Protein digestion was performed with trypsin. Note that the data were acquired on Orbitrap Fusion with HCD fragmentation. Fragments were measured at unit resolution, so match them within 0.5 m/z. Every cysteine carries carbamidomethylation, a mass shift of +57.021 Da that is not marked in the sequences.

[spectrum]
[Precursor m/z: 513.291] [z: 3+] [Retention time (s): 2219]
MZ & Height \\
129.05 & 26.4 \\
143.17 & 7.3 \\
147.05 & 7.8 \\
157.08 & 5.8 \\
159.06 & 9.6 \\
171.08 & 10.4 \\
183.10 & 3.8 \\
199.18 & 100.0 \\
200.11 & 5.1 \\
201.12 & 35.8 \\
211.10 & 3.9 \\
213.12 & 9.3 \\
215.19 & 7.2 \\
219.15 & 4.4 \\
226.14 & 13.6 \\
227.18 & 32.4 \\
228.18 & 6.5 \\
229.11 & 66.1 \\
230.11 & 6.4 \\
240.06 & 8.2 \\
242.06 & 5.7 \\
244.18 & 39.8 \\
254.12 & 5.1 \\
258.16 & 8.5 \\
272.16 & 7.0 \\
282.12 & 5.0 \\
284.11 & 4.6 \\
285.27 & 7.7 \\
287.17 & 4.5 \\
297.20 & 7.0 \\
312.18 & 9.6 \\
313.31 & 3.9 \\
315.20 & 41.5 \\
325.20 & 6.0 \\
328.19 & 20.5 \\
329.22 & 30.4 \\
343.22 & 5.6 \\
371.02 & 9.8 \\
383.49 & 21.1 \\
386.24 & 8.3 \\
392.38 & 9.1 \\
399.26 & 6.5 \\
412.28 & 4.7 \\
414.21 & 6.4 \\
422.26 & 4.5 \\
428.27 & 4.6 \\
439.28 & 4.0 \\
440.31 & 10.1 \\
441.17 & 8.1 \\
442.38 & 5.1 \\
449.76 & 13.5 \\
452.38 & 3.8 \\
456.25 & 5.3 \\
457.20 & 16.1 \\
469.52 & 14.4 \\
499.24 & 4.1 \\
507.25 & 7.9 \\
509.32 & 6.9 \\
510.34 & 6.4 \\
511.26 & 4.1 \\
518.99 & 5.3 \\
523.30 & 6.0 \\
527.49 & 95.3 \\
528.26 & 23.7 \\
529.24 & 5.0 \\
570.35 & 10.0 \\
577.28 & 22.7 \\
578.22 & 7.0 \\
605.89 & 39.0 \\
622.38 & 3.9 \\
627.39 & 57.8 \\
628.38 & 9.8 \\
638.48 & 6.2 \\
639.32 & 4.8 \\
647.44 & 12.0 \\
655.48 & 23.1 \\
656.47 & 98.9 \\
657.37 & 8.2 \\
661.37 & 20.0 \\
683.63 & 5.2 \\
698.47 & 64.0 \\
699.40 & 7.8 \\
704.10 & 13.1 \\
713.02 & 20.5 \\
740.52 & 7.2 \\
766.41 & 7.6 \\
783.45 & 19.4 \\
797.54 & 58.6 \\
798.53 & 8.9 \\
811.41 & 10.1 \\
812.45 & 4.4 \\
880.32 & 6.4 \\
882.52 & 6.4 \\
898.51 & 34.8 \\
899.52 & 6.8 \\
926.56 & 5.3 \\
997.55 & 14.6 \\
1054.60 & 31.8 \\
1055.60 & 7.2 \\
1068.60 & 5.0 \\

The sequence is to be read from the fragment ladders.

The neutral mass is 1536.851 Da for the 3+ precursor at m/z 513.291.

Reading the y ions from the C-terminus, with water plus a proton (19.018) as the start:
y1 147.05: +128.03 = K/Q
y2 244.18: +97.13 = P
y3 315.20: +71.02 = A
y? 655.48: +340.28 = residues left unassigned
y? 783.45: +127.97 = K/Q
y? 898.51: +115.06 = D
y? 997.55: +99.04 = V
y? 1054.60: +57.05 = G
Step from the last y ion to MH+: 483.26 = residues left unassigned

With a proton (1.007) as the starting point, the b ladder from the N-terminus reads:
b2 227.18: +226.17 = perhaps E + P, or L/I + L/I (order unknown)
b3 328.19: +101.01 = T

Given the precursor mass, the b ion at 328.19 and the y ion at 1054.60 break bonds that are 156.08 apart: perhaps R, or G + V (order unknown)

That gives [gap 226.17]T[gap 156.08]GVD(K/Q)[gap 340.28]AP(K/Q); these steps do not settle the rest.

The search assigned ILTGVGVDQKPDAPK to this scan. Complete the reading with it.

- IL: calculated 226.168, observed 226.17
- GV: calculated 156.090, observed 156.08
- KPD: calculated 340.175, observed 340.28
Whole peptide: calculated 1536.851 Da, measured 1536.851.

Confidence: secure, 99%
What each peak is: 199.18 a2; 656.47 y13++; 527.49 y5 or y10++; 315.20 y3; 244.18 y2; 605.89 y12++; 898.51 y8; 227.18 b2; 1054.60 y10; 129.05 y1-H2O; 655.48 y6; 577.28 y11++; 713.02 y14++; 328.19 b3; 783.45 y7; 997.55 y9; 226.14 y2-H2O; 449.76 y8++; 704.10 y14-H2O++; 392.38 y7++; 147.05 y1; 1055.60 y10 13C; 297.20 y3-H2O; 509.32 y5-H2O; 899.52 y8 13C; 523.30 b6-H2O; 412.28 y4-H2O; 499.24 y9++; 622.38 b7-H2O